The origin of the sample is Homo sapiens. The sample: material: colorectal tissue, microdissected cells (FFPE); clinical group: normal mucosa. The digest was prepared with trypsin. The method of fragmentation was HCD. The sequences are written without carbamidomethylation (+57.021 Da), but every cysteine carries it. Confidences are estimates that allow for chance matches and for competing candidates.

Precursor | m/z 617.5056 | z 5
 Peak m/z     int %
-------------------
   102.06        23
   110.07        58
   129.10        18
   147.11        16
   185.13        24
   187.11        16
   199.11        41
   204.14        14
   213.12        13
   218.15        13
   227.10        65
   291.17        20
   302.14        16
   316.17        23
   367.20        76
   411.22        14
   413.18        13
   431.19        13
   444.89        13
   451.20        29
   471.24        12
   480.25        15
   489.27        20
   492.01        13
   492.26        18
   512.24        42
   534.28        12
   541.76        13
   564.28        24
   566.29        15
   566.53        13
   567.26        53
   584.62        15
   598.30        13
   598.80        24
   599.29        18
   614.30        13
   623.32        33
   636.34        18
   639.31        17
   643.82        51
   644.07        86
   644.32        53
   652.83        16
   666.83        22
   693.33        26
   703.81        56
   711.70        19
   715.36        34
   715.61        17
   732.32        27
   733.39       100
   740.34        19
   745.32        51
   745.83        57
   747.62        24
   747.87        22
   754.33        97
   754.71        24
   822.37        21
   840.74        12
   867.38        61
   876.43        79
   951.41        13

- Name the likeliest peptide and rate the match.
  * PEGIDSRPETLHPGRPQPPAEEELCSGK | 0.99

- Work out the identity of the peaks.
  - y16^2, 876.43
- b2, 227.10
- imm H, 110.07
- b5, 512.24
- a2, 199.11
- b13^2, 715.36
- b17^3, 623.32
- y4, 451.20
- y6, 693.33
- y5, 564.28
- b21^3, 754.71
- imm E, 102.06
- b12^2, 666.83
- y7, 822.37
- y3, 291.17
- b20^3, 711.70
- y1-H2O, 129.10
- y1, 147.11
- y2-NH3, 187.11
- y16^3, 584.62
- y2, 204.14
- b11^2, 598.30
- y8, 951.41
- b10^2, 541.76
- b12^3, 444.89
- b23^3, 840.74

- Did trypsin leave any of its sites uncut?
  None were missed.

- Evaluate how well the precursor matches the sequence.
  By calculation the m/z is 617.5028, which means an error of +4.5 ppm.

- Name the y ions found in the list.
  y1, y2, y3, y4, y5, y6, y7, y8 and y16.

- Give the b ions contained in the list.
  b2, b5, b10, b11, b12, b13, b17, b20, b21 and b23.